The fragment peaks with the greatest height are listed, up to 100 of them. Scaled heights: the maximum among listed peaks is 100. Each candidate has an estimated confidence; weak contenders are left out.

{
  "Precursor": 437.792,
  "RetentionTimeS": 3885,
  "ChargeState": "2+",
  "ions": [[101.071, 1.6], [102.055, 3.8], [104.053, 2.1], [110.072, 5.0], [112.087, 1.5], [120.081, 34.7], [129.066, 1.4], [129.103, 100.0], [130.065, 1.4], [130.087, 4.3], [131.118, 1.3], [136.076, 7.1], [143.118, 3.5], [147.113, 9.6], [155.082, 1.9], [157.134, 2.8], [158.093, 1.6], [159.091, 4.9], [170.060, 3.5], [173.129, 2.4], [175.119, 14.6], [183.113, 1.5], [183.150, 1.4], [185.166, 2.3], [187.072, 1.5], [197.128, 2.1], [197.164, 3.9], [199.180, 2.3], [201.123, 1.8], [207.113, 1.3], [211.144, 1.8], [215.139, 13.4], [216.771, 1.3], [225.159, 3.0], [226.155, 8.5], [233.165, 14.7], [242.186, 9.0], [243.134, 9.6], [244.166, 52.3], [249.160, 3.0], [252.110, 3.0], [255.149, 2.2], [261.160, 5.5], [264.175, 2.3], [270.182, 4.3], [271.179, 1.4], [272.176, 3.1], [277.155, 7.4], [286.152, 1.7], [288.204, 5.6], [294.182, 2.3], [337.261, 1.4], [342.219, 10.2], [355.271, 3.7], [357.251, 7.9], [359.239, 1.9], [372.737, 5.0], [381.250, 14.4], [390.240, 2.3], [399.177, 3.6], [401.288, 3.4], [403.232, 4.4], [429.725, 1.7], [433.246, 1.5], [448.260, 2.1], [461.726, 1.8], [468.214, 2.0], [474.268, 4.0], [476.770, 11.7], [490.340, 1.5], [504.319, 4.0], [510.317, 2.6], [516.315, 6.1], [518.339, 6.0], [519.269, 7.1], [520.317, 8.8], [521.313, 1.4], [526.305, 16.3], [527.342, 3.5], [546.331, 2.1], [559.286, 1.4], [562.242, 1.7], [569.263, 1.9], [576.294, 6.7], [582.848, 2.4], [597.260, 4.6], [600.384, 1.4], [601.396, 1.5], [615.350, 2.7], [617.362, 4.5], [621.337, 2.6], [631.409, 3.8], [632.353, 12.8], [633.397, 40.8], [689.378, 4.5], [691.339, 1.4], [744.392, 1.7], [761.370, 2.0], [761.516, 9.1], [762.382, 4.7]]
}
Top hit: LKLYLPK (0.99)
PTMs: none; Formula: C44H75N9O9; Calculated monoisotopic mass: 873.5688 Da; Backbone bonds with an ion: 6 of 6; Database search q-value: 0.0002; Protein: Staphylococcal nuclease domain-containing protein 1 (Snd1, Q78PY7); Organism: Mus musculus; Residues whose order the peaks leave open: none
Peak assignments: 129.103 [y1-18] | 130.087 [y1-17] | 136.076 [imm. Y] | 147.113 [y1] | 225.159 [b2-17] | 226.155 [y2-18] | 242.186 [b2] | 244.166 [y2] | 337.261 [b3-18] | 355.271 [b3] | 357.251 [y3] | 372.737 [y6-17(2+)] | 381.250 [y6(2+)] | 390.240 [internal LYL] | 490.340 [a4] | 518.339 [b4] | 520.317 [y4] | 633.397 [y5]

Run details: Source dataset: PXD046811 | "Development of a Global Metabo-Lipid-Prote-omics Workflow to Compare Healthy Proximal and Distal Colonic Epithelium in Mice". The biological source of the sample is Mus musculus. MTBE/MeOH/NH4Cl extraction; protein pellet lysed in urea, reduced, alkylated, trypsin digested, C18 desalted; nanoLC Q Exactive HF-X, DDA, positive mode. Sample conditions: genotype: wild type; health: healthy. The proteins underwent trypsin digestion. Measured on Q Exactive HF-X (HCD).